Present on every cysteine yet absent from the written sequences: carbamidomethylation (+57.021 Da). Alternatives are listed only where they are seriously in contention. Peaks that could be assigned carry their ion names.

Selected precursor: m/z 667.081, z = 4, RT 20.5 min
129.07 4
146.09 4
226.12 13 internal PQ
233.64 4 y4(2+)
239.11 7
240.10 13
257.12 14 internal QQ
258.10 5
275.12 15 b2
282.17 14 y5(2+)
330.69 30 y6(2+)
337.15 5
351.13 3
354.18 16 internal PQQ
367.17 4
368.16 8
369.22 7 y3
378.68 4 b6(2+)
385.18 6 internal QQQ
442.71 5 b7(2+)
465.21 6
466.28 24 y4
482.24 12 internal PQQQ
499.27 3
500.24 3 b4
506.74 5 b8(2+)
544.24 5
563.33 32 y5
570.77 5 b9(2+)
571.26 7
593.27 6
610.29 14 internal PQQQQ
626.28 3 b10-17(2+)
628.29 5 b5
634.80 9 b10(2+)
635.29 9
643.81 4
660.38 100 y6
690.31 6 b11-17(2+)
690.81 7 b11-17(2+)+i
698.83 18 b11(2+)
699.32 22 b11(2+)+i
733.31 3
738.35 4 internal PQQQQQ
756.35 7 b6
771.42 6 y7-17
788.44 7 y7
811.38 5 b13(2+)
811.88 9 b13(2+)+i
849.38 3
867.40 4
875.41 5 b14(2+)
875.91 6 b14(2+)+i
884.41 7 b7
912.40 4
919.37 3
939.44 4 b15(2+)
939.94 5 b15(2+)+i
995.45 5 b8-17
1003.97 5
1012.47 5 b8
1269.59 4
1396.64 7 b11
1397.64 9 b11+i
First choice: HHPQQQQQQQQPQQQQPPPPPR (0.99)
Formula: C113H173N41O35; Monoisotopic mass: 2664.3018 Da; Share of listed intensity explained: 80%; Source protein: H2.0-like homeobox protein (HLX, Q14774); Location: 122-143; Species: Homo sapiens; Precursor neutral mass: 2664.295 Da; Stretches of unproven order: P3-Q4, P12-Q13, P20-R22

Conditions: The biological material was derived from Homo sapiens. MS2 fragmentation method: HCD.